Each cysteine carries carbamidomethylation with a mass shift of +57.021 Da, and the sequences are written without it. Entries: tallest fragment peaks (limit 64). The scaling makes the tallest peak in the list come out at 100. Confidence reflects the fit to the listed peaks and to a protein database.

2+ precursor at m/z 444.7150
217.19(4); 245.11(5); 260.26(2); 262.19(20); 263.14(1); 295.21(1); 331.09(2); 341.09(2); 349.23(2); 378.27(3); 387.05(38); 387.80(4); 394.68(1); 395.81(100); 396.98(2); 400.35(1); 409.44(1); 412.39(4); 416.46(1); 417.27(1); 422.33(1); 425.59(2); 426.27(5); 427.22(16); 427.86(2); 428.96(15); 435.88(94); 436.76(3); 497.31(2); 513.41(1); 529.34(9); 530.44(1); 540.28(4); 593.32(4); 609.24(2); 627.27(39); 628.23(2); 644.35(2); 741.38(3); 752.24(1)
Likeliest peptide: FNSLS(ph)IK (low) or FNSIS(ph)LK (low) or FNSLS(ph)LK (very low)
Mass alone cannot separate the I and L versions.
Measured neutral mass: 887.415 Da
Labelled peaks, assuming the first: 395.81 is p-H3PO4++, 435.88 is p-H2O++, 627.27 is y5, 262.19 is b2, 427.22 is y3, 529.34 is y5-H3PO4, 245.11 is b2-NH3, 540.28 is y4, 741.38 is y6, 628.23 is y5 isotope, 349.23 is b3, 644.35 is b6-H3PO4, 530.44 is y5-H3PO4 isotope

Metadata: Sample organism: Arabidopsis thaliana. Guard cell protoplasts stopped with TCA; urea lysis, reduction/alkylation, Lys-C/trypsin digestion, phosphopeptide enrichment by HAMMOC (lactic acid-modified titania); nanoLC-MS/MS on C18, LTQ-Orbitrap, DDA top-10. Conditions of this sample: material: guard cell protoplasts; extract: phosphopeptides (HAMMOC enrichment). The protease used was trypsin. Spectra were acquired on LTQ Orbitrap. Fragments were measured at unit resolution, so match them within 0.5 m/z.